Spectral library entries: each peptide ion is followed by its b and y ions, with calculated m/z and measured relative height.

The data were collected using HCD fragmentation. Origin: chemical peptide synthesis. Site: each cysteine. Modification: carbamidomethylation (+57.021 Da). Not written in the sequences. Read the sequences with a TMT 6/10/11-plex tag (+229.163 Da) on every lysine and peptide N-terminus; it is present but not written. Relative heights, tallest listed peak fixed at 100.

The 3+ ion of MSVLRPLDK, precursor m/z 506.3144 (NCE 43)
351.223 10 y4++
361.211 29 b1
376.276 89 y1
408.752 31 b5++
429.274 4 y5++
448.243 67 b2
457.278 3 b6++
485.816 2 y6++
491.303 59 y2
513.820 4 b7++
535.350 11 y7++
547.311 100 b3
571.334 33 b8++
578.866 19 y8++
604.387 33 y3
660.395 35 b4
701.440 86 y4
913.549 3 b6

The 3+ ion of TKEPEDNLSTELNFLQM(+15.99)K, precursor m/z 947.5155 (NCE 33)
326.189 3 y3++
331.218 4 b1
376.276 38 y1
382.731 3 y4++
409.263 23 b3++
456.265 2 y5++
513.286 2 y6++
522.310 14 b5++
523.311 27 y2
569.828 2 y7++
579.824 100 b6++
634.350 6 y8++
636.845 57 b7++
651.370 38 y3
688.476 4 b2
693.387 62 b8++
728.389 15 y10++
736.904 45 b9++
764.454 27 y4
787.427 23 b10++
817.518 13 b3
851.949 100 b11++
908.491 55 b12++
911.522 17 y5
965.512 51 b13++
1025.565 33 y6
1039.046 27 b14++
1043.614 4 b5
1095.588 8 b15++
1138.649 10 y7
1158.641 8 b6
1159.618 7 b16++
1267.692 4 y8
1272.684 4 b7
1368.740 3 y9
1385.768 3 b8
1455.771 5 y10
1472.800 2 b9
1682.898 2 y12

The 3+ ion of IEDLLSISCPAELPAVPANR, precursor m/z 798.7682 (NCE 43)
175.119 21 y1
229.130 5 y4++
289.162 4 y2
343.254 21 b1
360.199 4 y3
457.252 59 y4
472.297 14 b2
556.320 6 y5
587.324 100 b3
627.357 7 y6
700.408 80 b4
724.410 87 y7
813.492 51 b5
837.494 17 y8
900.524 40 b6
966.537 7 y9
1013.608 3 b7
1037.574 5 y10
1100.640 6 b8
1134.627 15 y11

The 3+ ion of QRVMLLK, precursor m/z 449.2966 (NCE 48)
257.669 51 b2++
307.203 8 b3++
358.229 49 b1
372.723 16 b4++
376.276 100 y1
429.265 8 b5++
485.807 1 b6++
489.360 49 y2
514.330 9 b2
602.444 17 y3
613.398 3 b3
733.484 8 y4
744.439 7 b4
857.523 3 b5

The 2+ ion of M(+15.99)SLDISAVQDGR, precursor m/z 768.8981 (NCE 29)
232.140 100 y2
377.206 10 b1
692.349 40 b4
732.363 10 y7
845.448 50 y8
960.474 10 y9
1062.570 10 b8
1073.559 10 y10
1160.591 30 y11
1305.656 40 b10